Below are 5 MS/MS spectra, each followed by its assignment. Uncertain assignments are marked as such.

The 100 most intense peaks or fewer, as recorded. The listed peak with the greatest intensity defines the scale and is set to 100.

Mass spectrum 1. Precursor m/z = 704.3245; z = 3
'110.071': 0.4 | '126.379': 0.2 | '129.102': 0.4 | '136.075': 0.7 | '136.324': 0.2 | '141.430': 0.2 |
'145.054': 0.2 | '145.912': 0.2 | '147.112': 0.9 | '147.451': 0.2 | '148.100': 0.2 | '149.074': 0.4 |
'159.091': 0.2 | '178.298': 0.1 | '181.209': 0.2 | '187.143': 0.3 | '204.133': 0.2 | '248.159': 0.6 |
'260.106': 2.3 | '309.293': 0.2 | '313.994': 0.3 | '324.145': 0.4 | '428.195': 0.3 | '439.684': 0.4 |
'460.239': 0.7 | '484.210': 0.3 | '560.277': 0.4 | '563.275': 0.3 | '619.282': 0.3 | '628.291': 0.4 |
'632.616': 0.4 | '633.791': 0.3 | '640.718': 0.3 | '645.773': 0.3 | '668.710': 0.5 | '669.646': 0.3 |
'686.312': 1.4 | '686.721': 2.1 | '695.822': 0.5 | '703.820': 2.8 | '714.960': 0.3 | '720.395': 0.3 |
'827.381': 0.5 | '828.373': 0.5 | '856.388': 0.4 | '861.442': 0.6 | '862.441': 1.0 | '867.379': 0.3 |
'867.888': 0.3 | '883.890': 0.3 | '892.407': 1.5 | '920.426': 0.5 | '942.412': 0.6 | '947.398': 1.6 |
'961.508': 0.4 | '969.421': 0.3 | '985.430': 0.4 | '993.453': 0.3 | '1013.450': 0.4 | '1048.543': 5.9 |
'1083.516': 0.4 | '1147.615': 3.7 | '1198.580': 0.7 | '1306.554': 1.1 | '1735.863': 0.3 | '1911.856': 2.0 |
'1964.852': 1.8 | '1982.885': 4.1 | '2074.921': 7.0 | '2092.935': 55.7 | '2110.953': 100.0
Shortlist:
1. QAQQERDELADEIANSSGK with a sodium ion in place of a proton (+21.982 Da) (unlocalised) (tentative)
Annotated peaks: 129.102 [y1-H2O] | 147.112 [y1] | 204.133 [y2] | 484.210 [b8-H2O++] | 563.275 [y6] | 619.282 [y12-H2O++] | 628.291 [y12++] | 633.791 [b11-H2O++] | 827.381 [y8] | 828.373 [y15++] | 856.388 [b7] | 867.379 [b15++] | 867.888 [b15++ isotope] | 883.890 [y16-NH3++] | 892.407 [y16++] | 942.412 [y9] | 985.430 [b8] | 1013.450 [y10] | 1911.856 [y17] | 1964.852 [b18] | 1982.885 [y18] | 2110.953 [parent]

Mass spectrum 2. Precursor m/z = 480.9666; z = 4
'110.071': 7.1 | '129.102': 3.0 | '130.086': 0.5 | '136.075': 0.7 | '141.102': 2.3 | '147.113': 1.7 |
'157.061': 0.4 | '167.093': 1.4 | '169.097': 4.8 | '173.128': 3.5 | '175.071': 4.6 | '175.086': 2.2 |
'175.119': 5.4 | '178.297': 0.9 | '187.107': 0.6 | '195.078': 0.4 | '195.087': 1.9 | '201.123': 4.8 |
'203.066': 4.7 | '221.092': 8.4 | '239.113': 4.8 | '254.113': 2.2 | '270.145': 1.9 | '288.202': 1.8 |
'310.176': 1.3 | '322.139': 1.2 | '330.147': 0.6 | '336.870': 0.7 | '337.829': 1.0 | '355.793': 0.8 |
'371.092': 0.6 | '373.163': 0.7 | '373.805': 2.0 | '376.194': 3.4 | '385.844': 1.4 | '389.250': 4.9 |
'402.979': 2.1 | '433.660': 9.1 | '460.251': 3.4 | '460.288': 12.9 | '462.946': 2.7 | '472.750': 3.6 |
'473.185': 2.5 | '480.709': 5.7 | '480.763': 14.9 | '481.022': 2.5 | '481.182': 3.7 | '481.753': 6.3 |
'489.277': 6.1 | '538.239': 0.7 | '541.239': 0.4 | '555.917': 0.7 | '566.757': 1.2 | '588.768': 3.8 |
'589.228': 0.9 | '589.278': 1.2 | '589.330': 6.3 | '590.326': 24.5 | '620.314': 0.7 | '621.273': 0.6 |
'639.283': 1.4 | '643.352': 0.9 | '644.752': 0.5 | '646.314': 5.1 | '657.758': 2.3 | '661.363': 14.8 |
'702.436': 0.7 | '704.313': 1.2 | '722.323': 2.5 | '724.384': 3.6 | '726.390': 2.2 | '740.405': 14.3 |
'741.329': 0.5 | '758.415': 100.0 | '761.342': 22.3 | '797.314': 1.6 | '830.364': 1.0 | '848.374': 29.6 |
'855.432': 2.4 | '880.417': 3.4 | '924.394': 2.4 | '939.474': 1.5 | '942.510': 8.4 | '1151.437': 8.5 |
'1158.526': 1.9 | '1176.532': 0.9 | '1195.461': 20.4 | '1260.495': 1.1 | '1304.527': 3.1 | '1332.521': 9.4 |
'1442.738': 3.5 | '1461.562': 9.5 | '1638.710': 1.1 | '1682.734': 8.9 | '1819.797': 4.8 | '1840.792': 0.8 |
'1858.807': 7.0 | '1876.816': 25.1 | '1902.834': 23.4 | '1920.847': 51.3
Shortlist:
1. THMTHHPISDHEATLR and a calcium ion in place of two protons (+37.947 Da), position not fixed by the fragments (fairly confident)
Annotated peaks: 110.071 [H immonium] | 175.119 [y1] | 239.113 [b2] | 288.202 [y2] | 373.163 [b6++] | 389.250 [y3] | 460.288 [y4] | 588.768 [y10++] | 589.228 [b10-H2O++] | 589.330 [y5] | 657.758 [b11-H2O++] | 726.390 [y6] | 1158.526 [y10-H2O] | 1176.532 [y10] | 1195.461 [b10] | 1304.527 [a11] | 1332.521 [b11] | 1461.562 [b12] | 1682.734 [y14] | 1819.797 [y15] | 1920.847 [parent]

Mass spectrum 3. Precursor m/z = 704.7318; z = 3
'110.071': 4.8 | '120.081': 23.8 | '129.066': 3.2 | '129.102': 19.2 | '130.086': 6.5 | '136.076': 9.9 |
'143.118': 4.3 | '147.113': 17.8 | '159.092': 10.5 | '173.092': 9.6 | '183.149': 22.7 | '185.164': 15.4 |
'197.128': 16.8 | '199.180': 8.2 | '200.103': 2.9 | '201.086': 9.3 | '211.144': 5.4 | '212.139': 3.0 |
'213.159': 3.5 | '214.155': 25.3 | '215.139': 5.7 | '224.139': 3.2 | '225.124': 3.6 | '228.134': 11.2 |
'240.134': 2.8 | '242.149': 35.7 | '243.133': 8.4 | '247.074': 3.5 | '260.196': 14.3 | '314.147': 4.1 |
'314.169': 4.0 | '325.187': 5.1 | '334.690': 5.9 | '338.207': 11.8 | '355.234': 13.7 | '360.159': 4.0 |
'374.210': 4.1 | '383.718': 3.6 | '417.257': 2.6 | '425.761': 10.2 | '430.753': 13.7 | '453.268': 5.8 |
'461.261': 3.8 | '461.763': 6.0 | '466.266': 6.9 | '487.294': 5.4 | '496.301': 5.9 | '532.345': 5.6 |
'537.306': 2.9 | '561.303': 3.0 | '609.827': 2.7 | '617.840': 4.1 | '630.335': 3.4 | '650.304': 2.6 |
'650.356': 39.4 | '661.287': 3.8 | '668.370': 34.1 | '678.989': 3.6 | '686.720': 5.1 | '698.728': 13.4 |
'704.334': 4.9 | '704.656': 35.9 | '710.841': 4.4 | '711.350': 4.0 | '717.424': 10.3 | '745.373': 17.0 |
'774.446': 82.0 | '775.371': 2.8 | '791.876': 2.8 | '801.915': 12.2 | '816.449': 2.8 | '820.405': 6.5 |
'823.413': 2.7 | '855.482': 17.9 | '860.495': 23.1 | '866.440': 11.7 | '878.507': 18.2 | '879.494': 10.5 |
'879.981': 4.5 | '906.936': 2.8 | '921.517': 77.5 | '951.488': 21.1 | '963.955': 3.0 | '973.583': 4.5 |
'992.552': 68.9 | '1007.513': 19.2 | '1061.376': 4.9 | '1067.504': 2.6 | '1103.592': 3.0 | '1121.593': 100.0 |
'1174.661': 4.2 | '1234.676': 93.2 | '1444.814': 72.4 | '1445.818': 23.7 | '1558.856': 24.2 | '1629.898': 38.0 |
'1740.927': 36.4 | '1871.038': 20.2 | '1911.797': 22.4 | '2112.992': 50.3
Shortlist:
1. QLLQANPILEAFGNAK(cam)TVK (leaning)
Annotated peaks: 120.081 [F immonium] | 129.102 [y1-H2O] | 130.086 [y1-NH3] | 147.113 [y1] | 173.092 [internal EA-CO] | 183.149 [internal PI-CO] | 200.103 [internal QA] | 201.086 [internal EA] | 211.144 [internal PI] | 214.155 [a2] | 215.139 [internal LE-CO] | 224.139 [b2-H2O] | 225.124 [b2-NH3] | 242.149 [b2] | 243.133 [internal LE] | 314.147 [internal QAN] | 314.169 [internal LEA] | 325.187 [internal NPI] | 338.207 [b3-NH3] | 355.234 [b3] | 453.268 [internal PILE] | 461.261 [y8++] | 466.266 [b4-NH3] | 532.345 [y4] | 537.306 [b5-NH3] | 561.303 [y10++] | 617.840 [y11++] | 650.356 [b6-H2O] | 668.370 [b6] | 698.728 [parent-H2O+++] | 717.424 [y6] | 774.446 [y7] | 860.495 [b8-H2O] | 878.507 [b8] | 921.517 [y8] | 973.583 [b9-H2O] | 992.552 [y9] | 1121.593 [y10] | 1234.676 [y11] | 1444.814 [y13] | 1445.818 [y13 isotope] | 1558.856 [y14] | 1629.898 [y15] | 1740.927 [y16-NH3] | 1871.038 [y17]

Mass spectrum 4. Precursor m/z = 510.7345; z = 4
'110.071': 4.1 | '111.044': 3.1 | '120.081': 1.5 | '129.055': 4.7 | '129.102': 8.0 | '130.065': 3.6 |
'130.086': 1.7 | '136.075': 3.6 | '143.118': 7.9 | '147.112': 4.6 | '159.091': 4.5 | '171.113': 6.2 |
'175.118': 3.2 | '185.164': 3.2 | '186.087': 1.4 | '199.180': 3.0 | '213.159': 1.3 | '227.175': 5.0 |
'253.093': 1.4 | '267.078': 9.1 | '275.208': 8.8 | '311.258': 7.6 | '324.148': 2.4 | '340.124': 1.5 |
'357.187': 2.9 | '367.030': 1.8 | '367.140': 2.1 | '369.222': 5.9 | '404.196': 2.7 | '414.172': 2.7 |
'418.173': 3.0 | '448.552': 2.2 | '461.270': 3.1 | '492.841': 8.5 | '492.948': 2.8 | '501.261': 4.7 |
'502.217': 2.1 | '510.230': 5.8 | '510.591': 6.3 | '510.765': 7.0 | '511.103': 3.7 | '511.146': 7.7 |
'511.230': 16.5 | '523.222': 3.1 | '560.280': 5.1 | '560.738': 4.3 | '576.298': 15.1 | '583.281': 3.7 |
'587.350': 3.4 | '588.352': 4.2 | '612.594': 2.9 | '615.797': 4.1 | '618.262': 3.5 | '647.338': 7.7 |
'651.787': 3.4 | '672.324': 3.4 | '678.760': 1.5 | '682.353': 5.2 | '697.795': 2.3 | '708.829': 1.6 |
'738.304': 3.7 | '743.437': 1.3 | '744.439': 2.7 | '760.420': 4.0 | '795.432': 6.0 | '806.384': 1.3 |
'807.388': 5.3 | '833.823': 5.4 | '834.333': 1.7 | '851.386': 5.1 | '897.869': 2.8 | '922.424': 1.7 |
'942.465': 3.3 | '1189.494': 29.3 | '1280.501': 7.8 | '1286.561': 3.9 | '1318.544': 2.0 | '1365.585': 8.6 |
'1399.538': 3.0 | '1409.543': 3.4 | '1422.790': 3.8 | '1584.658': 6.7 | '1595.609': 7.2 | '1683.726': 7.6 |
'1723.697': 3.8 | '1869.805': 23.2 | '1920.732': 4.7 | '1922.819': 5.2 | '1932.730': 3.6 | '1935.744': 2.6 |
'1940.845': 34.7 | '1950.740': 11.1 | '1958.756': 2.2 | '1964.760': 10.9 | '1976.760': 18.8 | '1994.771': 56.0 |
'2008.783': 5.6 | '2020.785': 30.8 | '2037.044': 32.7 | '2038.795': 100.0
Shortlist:
1. VAWVSHDSTVC(cam)LADADKK with a calcium ion in place of two protons (+37.947 Da) (unlocalised) (fairly confident)
From protein: Actin-related protein 2/3 complex subunit 1B (ARPC1B, O15143)
Taxon: Homo sapiens
Annotated peaks: 110.071 [H immonium] | 129.102 [y1-H2O] | 130.086 [y1-NH3] | 143.118 [a2] | 147.112 [y1] | 159.091 [W immonium] | 171.113 [b2] | 275.208 [y2] | 461.270 [y4] | 501.261 [y9-H2O++] | 560.738 [b10++] | 576.298 [y5] | 647.338 [y6] | 760.420 [y7] | 1280.501 [b11] | 1584.658 [y14] | 1683.726 [y15] | 1869.805 [y16] | 1922.819 [y17-H2O] | 1940.845 [y17]

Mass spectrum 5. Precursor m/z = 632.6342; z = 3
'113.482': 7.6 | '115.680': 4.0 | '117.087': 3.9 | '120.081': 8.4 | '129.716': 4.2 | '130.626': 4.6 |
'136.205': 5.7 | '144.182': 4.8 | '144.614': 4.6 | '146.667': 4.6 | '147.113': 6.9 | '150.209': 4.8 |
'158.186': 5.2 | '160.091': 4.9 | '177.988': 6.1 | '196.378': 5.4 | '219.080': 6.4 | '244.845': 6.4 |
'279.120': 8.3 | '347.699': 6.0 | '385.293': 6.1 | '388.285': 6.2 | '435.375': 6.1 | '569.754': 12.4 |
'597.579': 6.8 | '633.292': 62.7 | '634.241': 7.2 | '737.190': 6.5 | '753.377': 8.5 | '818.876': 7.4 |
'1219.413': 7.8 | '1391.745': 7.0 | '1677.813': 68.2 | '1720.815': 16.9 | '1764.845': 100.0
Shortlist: unidentified

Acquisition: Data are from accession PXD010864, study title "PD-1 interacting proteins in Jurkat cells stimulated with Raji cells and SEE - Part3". Sample organism: Homo sapiens. Affinity purification-mass spectrometry of Twin-Strep-tagged PD-1 expressed in Jurkat T cells to define the PD-1 interactome after contact with Raji B cells, with or without PD-L1 and the superantigen SEE. Cells were lysed before or 2 and 5 min after contact, with untagged PD-1 Jurkat cells as specificity controls, in three biological replicates. The runs here are peak lists from data-dependent runs used for spectral library building. enzyme=trypsin. Acquisition instrument: Orbitrap Fusion Lumos. The software merged each recognised isotope cluster into one peak at charge 1.